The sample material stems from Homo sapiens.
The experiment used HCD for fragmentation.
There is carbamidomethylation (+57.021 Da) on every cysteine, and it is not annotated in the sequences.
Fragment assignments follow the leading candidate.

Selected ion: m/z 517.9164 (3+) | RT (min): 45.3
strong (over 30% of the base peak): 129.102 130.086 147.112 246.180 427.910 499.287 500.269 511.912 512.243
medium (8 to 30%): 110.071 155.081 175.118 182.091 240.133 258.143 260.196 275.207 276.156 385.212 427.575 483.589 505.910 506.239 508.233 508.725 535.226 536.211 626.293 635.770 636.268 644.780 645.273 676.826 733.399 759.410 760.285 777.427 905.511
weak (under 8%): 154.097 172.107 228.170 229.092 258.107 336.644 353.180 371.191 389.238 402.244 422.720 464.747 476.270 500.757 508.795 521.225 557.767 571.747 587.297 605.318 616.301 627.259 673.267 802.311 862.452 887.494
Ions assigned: 147.11 [y1 +K] | 246.18 [y2 +V] | 476.27 [y4 +TE] | 605.32 [y5 +E] | 733.40 [y6 +K] | 862.45 [y7 +E] | 557.77 [y9(2+) +DH] | 626.29 [y10(2+) +H] | 676.83 [y11(2+) +T] | 129.10 [y1-18] | 130.09 [y1-17] | 228.17 [y2-18] | 587.30 [y5-18] | 422.72 [y7-18(2+)] | 182.09 [b2-18] | 535.23 [b5-18] | 536.21 [b5-17] | 673.27 [b6-17] | 336.64 [b6-18(2+)] | 802.31 [b7-17] | 644.78 [b11-18(2+)] | 645.27 [b11-17(2+)] | 172.11 [a2] | 511.91 [precursor-18(3+)] | 512.24 [precursor-17(3+)] | 240.13 [internal-EK-18] | 258.14 [internal-EK] | 110.07 [Imm-H]
Top hit: QATHDHEKETEVK (prob. 99%)
Modified residues: none; Molecular formula: C64H102N20O25; Monoisotopic mass: 1550.7325 Da; From protein: High mobility group protein 20A (HMG20A, Q9NP66); Protein's organism: Homo sapiens; Measured neutral mass: 1550.727 Da